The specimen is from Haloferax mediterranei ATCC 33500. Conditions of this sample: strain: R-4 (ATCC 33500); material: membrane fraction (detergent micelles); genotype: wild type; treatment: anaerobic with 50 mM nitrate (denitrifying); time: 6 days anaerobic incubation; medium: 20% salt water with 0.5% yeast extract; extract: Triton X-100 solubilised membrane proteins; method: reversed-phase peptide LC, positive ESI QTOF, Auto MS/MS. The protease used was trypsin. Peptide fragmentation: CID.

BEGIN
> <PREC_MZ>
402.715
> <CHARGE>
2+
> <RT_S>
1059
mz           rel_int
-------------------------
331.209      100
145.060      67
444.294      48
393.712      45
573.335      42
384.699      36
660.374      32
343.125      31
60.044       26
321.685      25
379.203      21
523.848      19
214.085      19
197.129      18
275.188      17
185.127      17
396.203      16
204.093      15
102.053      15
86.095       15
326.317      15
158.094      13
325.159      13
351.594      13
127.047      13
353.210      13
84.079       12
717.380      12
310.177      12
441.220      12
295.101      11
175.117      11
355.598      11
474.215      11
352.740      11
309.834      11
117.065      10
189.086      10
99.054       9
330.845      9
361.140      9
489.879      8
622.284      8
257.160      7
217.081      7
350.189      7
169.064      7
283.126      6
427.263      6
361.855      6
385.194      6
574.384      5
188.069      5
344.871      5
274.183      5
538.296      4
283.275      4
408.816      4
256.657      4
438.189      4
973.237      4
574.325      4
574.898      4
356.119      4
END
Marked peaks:
y1 +R: 175.117
y2 +V: 274.183
y3 +G: 331.209
y4 +L: 444.294
y5 +E: 573.335
y6 +S: 660.374
y7 +G: 717.380
b2 +SG: 145.060
b4 +SE: 361.140
b5 +L: 474.215
y1-NH3: 158.094
y2-NH3: 257.160
y4-NH3: 427.263
y6-H2O++: 321.685
y7-H2O++: 350.189
b3-H2O: 214.085
b4-H2O: 343.125
a1: 60.044
a2: 117.065
p-H2O++: 393.712
internal SE-CO: 189.086
internal SE: 217.081
imm. L/I: 86.095
imm. E: 102.053
ID: SGSELGVR
ID confidence: firm, 99%
Mods: none
Molecular formula: C32H57N11O13
Calculated monoisotopic mass: 803.4137 Da
Matched intensity: 58%
Backbone bonds with an ion: 7 of 7
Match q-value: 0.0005
Protein's organism: Haloferax mediterranei
Precursor neutral mass: 803.415 Da
Order not fixed by the main ion series: none